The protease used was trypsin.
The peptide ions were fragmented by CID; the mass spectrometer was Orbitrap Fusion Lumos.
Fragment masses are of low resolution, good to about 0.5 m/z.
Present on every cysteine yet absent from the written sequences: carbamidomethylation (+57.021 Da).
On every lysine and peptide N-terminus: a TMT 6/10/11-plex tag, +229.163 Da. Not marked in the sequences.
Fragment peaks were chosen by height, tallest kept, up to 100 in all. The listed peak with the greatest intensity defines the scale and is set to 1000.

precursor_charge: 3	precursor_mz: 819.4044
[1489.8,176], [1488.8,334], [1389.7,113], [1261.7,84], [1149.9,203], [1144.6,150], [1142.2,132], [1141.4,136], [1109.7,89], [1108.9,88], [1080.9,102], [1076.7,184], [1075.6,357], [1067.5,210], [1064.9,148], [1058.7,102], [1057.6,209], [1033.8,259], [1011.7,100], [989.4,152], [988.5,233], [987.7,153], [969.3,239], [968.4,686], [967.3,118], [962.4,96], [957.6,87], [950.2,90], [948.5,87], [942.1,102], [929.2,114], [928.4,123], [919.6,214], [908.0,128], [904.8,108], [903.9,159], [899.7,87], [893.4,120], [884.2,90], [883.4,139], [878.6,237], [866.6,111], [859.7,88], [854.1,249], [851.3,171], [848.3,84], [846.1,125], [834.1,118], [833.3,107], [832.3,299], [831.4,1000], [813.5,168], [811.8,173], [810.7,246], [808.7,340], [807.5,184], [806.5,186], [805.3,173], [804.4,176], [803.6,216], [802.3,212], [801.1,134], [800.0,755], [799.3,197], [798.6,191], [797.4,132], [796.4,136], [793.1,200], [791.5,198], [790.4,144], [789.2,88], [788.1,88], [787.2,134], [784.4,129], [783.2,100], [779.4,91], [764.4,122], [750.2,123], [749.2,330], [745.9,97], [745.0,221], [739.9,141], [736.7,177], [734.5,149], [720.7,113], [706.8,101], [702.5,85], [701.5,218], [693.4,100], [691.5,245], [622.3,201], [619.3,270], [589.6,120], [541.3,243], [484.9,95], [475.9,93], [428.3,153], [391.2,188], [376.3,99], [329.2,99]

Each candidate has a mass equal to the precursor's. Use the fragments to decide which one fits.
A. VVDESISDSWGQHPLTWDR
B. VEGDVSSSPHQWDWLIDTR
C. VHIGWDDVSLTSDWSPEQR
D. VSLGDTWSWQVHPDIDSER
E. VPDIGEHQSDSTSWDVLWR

D, which is VSLGDTWSWQVHPDIDSER.

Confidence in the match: near certain, 99%
Peak identities:
ion	m/z
b1	329.2
y3	391.2
y5	619.3
y11^2	691.5
b5	701.5
b5 iso1	702.5
b11^2	745.0
y7	831.4
y7 iso1	832.3
y14^2	878.6
b14^2	919.6
y8	968.4
y8 iso1	969.3
b7	988.5
b7 iso1	989.4
b16^2	1033.8
b8-H2O	1057.6
b8-H2O iso1	1058.7
y9	1067.5
b8	1075.6
b8 iso1	1076.7
b9	1261.7
b10	1389.7
b11	1488.8
b11 iso1	1489.8